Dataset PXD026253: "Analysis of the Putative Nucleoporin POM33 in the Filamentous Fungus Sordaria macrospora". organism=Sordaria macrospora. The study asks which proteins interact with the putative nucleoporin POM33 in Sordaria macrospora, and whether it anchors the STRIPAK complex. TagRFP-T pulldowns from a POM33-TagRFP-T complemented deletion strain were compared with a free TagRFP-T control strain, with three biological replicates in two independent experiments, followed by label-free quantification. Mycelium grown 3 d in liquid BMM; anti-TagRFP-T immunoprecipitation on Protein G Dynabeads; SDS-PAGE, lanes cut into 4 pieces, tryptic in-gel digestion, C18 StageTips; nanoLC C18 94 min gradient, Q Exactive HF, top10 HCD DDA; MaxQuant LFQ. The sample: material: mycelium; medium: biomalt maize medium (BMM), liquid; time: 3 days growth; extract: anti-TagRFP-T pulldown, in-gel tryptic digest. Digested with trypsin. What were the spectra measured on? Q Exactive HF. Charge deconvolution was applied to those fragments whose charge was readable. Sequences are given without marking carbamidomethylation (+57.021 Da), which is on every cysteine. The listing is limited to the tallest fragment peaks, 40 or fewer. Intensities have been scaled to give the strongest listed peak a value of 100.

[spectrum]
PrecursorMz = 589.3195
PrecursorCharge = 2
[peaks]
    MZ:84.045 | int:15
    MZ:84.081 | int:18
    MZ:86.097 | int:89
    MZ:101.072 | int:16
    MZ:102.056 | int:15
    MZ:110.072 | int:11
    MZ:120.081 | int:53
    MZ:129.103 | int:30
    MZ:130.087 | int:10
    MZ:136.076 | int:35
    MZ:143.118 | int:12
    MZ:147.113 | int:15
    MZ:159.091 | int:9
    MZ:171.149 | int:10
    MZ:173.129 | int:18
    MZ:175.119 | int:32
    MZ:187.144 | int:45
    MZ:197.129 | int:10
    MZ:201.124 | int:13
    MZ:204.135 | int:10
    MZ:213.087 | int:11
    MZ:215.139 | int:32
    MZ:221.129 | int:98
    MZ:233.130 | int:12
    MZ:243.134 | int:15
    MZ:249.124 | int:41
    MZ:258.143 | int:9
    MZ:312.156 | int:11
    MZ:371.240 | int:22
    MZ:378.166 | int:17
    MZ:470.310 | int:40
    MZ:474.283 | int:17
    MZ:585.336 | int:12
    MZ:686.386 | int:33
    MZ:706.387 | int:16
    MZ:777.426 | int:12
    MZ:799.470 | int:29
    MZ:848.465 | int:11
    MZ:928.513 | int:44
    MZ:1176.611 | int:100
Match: TFELTDVPVR picked at isotope +1 [90%]
Mods: none
Molecular formula: C53H85N13O17
Calculated mass: 1175.6186 Da
Share of listed intensity explained: 62%
Neutral mass: 1176.624 Da (M+1 peak)
Fragment assignments:
  84.045 Imm-E-H2O
  86.097 Imm-L/I
  102.056 Imm-E
  120.081 Imm-F
  175.119 y1
  187.144 int(LT-CO)
  197.129 int(VP)
  215.139 int(LT)
  221.129 a2
  243.134 int(EL)
  249.124 b2
  312.156 int(DVP)
  371.240 y3
  378.166 b3
  470.310 y4
  585.336 y5
  686.386 y6
  799.470 y7
  928.513 y8